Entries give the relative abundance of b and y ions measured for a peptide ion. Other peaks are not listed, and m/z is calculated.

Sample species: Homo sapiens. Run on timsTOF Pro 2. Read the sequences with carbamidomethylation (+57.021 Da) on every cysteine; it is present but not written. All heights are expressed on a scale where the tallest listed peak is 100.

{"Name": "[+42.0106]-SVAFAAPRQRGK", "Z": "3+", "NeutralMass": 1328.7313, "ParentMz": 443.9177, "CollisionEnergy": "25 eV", "peak_list": [[551.317, 100, "y10²⁺"], [515.799, 76, "y9²⁺"], [442.265, 51, "y8²⁺"], [229.118, 45, "b2"], [406.746, 41, "y7²⁺"], [741.448, 32, "y6"], [518.261, 32, "b5"], [447.224, 25, "b4"], [883.522, 7, "y8"], [371.228, 6, "y6²⁺"], [600.852, 6, "y11²⁺"]]}

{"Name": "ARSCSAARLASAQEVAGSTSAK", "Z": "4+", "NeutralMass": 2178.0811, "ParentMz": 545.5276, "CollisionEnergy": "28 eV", "peak_list": [[730.357, 100, "b14²⁺"], [665.836, 93, "b13²⁺"], [566.288, 58, "b11²⁺"], [621.320, 49, "y7"], [720.389, 44, "y8"], [550.283, 43, "y6"], [493.262, 40, "y5"], [601.807, 35, "b12²⁺"], [849.431, 33, "y9"], [562.240, 28, "b5"], [977.490, 25, "y10"], [633.277, 22, "b6"], [603.802, 9, "y13²⁺"]]}

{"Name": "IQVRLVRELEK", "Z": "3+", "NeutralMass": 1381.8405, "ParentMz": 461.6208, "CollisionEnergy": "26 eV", "peak_list": [[618.875, 100, "b10²⁺"], [635.385, 71, "y10²⁺"], [571.356, 25, "y9²⁺"], [433.290, 15, "b7²⁺"], [497.811, 14, "b8²⁺"], [554.353, 11, "b9²⁺"], [341.218, 9, "b3"], [443.771, 9, "y7²⁺"], [355.240, 7, "b6²⁺"], [497.319, 6, "b4"], [389.239, 6, "y3"], [610.404, 6, "b5"], [709.472, 6, "b6"], [521.822, 5, "y8²⁺"], [994.616, 5, "b8"], [674.383, 5, "y5"], [518.282, 5, "y4"], [886.536, 4, "y7"], [773.452, 4, "y6"], [242.150, 1, "b2"], [276.155, 1, "y2"]]}

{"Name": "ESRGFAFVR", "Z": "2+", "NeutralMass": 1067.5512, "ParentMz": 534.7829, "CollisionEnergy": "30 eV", "peak_list": [[217.082, 100, "b2"], [577.273, 99, "b5"], [894.447, 97, "b8"], [492.293, 96, "y4"], [430.204, 81, "b4"], [696.383, 79, "y6"], [795.378, 55, "b7"], [639.361, 43, "y5"], [939.516, 43, "y8"]]}

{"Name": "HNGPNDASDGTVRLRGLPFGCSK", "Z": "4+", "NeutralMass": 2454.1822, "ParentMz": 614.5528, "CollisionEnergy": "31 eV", "peak_list": [[774.427, 100, "y14²⁺"], [968.489, 57, "y18²⁺"], [252.109, 41, "b2"], [309.131, 40, "b3"], [910.975, 40, "y17²⁺"], [635.253, 39, "b6"], [908.349, 38, "b9"], [406.183, 35, "b4"], [875.457, 34, "y16²⁺"], [1025.510, 32, "y19²⁺"], [451.197, 27, "y4"], [831.941, 27, "y15²⁺"], [1031.514, 24, "b20²⁺"], [348.163, 22, "y6²⁺"], [520.226, 21, "b5"], [706.290, 20, "b7"], [598.265, 17, "y5"], [695.318, 16, "y6"], [394.175, 15, "y3"], [318.130, 13, "b6²⁺"], [808.402, 6, "y7"], [865.424, 4, "y8"]]}

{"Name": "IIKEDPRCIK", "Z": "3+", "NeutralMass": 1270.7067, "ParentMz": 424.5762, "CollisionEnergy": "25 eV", "peak_list": [[337.194, 100, "y5²⁺"], [523.277, 73, "y8²⁺"], [673.381, 56, "y5"], [917.451, 43, "y7"], [599.340, 40, "b5"], [579.819, 28, "y9²⁺"], [420.228, 24, "y3"], [563.308, 17, "b9²⁺"], [576.329, 13, "y4"], [260.197, 4, "y2"], [788.408, 3, "y6"]]}

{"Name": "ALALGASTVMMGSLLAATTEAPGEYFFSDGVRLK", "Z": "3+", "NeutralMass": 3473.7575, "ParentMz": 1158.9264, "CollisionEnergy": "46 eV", "peak_list": [[426.271, 100, "b5"], [793.404, 70, "y14²⁺"], [784.456, 69, "b9"], [572.388, 69, "y5"], [369.250, 66, "b4"], [1395.696, 62, "y26²⁺"], [1553.765, 61, "y30²⁺"], [994.492, 60, "y18²⁺"], [256.166, 58, "b3"], [497.308, 57, "b6"], [1086.552, 57, "y20²⁺"], [584.340, 55, "b7"], [685.388, 53, "b8"], [1186.610, 51, "y22²⁺"], [1489.736, 50, "y28²⁺"], [1030.010, 49, "y19²⁺"], [616.327, 48, "y10²⁺"], [774.447, 47, "y7"], [1585.801, 40, "y14"], [1280.641, 36, "y24²⁺"], [1346.161, 32, "y25²⁺"], [1046.537, 30, "b11"], [915.497, 22, "b10"]]}

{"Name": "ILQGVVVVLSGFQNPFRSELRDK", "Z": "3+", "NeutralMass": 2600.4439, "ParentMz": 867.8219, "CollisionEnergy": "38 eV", "peak_list": [[1046.071, 100, "y18²⁺"], [840.926, 74, "y14²⁺"], [797.410, 69, "y13²⁺"], [947.003, 67, "y16²⁺"], [695.365, 64, "y11²⁺"], [610.392, 59, "b6"], [996.537, 54, "y17²⁺"], [1095.605, 52, "y19²⁺"], [808.529, 49, "b8"], [631.336, 48, "y10²⁺"], [1188.145, 48, "y21²⁺"], [511.324, 44, "b5"], [262.140, 42, "y2"], [897.468, 41, "y15²⁺"], [768.900, 39, "y12²⁺"], [531.325, 37, "y4"], [1244.687, 36, "y22²⁺"], [355.234, 36, "b3"], [709.461, 33, "b7"], [412.255, 31, "b4"], [747.400, 21, "y6"], [921.613, 19, "b9"], [1124.116, 9, "y20²⁺"]]}

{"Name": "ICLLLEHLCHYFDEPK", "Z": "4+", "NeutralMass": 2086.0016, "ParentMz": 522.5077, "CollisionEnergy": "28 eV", "peak_list": [[673.303, 100, "y10²⁺"], [604.774, 40, "y9²⁺"], [635.304, 38, "y5"], [794.367, 37, "y12²⁺"], [798.367, 33, "y6"], [850.909, 32, "y13²⁺"], [548.232, 32, "y8²⁺"], [488.235, 28, "y4"], [1095.456, 25, "y8"], [1208.541, 25, "y9"], [500.290, 22, "b4"], [935.426, 17, "y7"]]}

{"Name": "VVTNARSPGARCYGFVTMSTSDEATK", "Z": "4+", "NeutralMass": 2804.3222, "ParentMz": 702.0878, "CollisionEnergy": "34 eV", "peak_list": [[918.962, 100, "b17²⁺"], [818.904, 65, "b15²⁺"], [751.347, 61, "y7"], [745.370, 48, "b14²⁺"], [984.483, 47, "b18²⁺"], [838.379, 47, "y8"], [248.160, 39, "y2"], [868.438, 31, "b16²⁺"], [1070.467, 26, "y10"]]}

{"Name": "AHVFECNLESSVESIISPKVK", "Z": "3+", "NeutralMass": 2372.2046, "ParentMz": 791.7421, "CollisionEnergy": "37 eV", "peak_list": [[209.103, 100, "b2"], [550.340, 82, "y10²⁺"], [637.372, 74, "y12²⁺"], [895.472, 74, "y16²⁺"], [594.261, 70, "b10²⁺"], [871.561, 70, "y8"], [550.745, 69, "b9²⁺"], [671.445, 68, "y6"], [795.349, 68, "b14²⁺"], [246.181, 61, "y2"], [436.284, 60, "y8²⁺"], [593.856, 60, "y11²⁺"], [558.361, 54, "y5"], [701.893, 51, "y13²⁺"], [751.833, 51, "b13²⁺"], [308.172, 50, "b3"], [784.529, 49, "y7"], [1033.527, 49, "y18²⁺"], [486.224, 48, "b8²⁺"], [971.440, 45, "b8"], [1000.604, 44, "y9"], [584.283, 43, "b5"], [951.949, 41, "b17²⁺"], [1099.672, 38, "y10"], [1186.704, 36, "y11"], [858.356, 32, "b7"], [1273.736, 32, "y12"], [1373.615, 31, "b12"], [744.313, 30, "b6"], [1274.547, 27, "b11"], [1100.483, 26, "b9"], [1083.062, 18, "y19²⁺"], [1402.779, 11, "y13"], [1502.658, 6, "b13"]]}

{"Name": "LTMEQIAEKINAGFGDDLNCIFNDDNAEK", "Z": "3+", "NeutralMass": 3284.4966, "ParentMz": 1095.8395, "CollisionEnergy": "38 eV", "peak_list": [[1111.017, 100, "b20²⁺"], [1031.001, 94, "b19²⁺"], [1682.696, 94, "y14"], [726.825, 92, "y12²⁺"], [973.980, 90, "b18²⁺"], [1185.537, 85, "y21²⁺"], [805.332, 74, "y7"], [1064.948, 74, "y19²⁺"], [952.401, 73, "y8"], [716.365, 72, "b6"], [1399.725, 59, "b13"], [1271.666, 56, "b11"], [1342.119, 55, "y24²⁺"], [972.407, 50, "y17²⁺"], [1065.485, 44, "y9"], [691.289, 43, "y6"], [916.444, 33, "b8"], [1413.141, 28, "b25²⁺"], [1167.559, 24, "b21²⁺"], [1452.642, 21, "y12"], [1225.515, 18, "y10"], [1044.539, 15, "b9"]]}

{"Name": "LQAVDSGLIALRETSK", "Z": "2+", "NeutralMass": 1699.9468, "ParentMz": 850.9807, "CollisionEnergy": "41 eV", "peak_list": [[620.336, 100, "y5"], [412.255, 78, "b4"], [527.282, 78, "b5"], [614.314, 65, "b6"], [1459.812, 62, "y14"], [1237.726, 54, "b12"], [804.457, 49, "y7"], [313.187, 45, "b3"], [733.420, 42, "y6"], [968.541, 40, "b10"], [1030.625, 38, "y9"], [1081.625, 33, "b11"], [1388.774, 32, "y13"], [1554.849, 31, "b15"], [917.541, 27, "y8"], [1174.679, 27, "y11"], [671.336, 22, "b7"], [1289.706, 16, "y12"], [464.235, 16, "y4"], [1087.647, 7, "y10"]]}

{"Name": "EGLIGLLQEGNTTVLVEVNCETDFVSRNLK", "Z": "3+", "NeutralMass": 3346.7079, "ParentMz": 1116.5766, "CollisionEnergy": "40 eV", "peak_list": [[1262.621, 100, "y22²⁺"], [432.259, 99, "y7²⁺"], [1326.650, 74, "y23²⁺"], [1198.100, 72, "y21²⁺"], [1326.690, 72, "b13"], [1538.842, 54, "b15"], [583.345, 50, "b6"], [953.530, 47, "b9"], [1062.044, 47, "y18²⁺"], [696.429, 45, "b7"], [1383.192, 43, "y24²⁺"], [413.239, 42, "b4"], [1010.552, 40, "b10"], [1468.245, 35, "y26²⁺"], [824.488, 31, "b8"], [1169.589, 24, "y20²⁺"], [530.341, 20, "y4"]]}